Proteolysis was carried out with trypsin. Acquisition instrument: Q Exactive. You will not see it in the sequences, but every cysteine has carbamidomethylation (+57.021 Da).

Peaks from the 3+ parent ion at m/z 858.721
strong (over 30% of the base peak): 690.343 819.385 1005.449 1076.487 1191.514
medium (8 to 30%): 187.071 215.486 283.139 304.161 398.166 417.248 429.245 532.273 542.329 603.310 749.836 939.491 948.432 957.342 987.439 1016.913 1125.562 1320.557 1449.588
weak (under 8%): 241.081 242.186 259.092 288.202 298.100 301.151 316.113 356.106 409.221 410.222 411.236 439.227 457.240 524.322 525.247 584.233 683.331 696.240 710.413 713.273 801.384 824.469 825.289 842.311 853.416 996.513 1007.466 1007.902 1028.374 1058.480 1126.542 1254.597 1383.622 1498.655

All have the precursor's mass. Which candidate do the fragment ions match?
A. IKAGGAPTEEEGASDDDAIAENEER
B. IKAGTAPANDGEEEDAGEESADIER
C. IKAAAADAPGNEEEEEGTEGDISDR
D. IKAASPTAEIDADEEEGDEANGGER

Answer: B (IKAGTAPANDGEEEDAGEESADIER).

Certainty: confident
Explained peaks: int. GE (187.071); int. EE-H2O (241.081); b2 (242.186); int. EE (259.092); int. PAN (283.139); int. AGTA (301.151); y2 (304.161); int. GEE (316.113); int. PAND (398.166); y3 (417.248); b6-H2O (524.322); y4 (532.273); b6 (542.329); int. PANDGE (584.233); y5 (603.310); y6 (690.343); b15++ (749.836); y7 (819.385); b9 (824.469); b10 (939.491); y8 (948.432); y9-H2O (987.439); b11 (996.513); y9 (1005.449); y19-H2O++ (1007.902); y19++ (1016.913); y10-H2O (1058.480); y10 (1076.487); b12 (1125.562); y11 (1191.514); b13 (1254.597); y12 (1320.557); y13 (1449.588); b15 (1498.655)